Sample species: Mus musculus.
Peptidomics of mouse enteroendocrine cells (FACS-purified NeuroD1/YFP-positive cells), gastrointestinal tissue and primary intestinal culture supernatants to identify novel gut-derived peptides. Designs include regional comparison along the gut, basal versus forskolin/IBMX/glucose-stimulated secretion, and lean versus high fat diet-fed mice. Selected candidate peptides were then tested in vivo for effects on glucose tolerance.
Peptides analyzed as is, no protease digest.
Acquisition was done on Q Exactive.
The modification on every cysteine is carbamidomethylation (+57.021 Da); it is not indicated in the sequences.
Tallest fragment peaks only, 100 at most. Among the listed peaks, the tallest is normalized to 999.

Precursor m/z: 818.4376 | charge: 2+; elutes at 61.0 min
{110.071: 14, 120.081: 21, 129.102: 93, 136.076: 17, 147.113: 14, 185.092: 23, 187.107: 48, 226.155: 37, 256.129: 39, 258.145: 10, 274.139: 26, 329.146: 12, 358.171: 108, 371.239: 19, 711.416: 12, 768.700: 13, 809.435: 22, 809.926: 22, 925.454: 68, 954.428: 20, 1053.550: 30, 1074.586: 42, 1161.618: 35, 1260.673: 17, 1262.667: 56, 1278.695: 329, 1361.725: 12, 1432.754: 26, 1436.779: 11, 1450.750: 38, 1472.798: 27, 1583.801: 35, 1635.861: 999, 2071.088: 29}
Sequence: GKGDPKKPRGKMSSY 90%
Mods: none
Formula: C70H118N22O21S
Precursor error: +2.7 ppm
From protein: High mobility group protein B1 (Hmgb1, P63158)
Species: Mus musculus
Precursor neutral mass: 1634.861 Da
Assignments:
925.454  y8
1053.550  y9
1278.695  y11
1450.750  y13
358.171  b4
711.416  b7
1436.779  b14-H2O
809.435  p-H2O++
809.926  p-NH3++
1635.861  p
136.076  immonium Y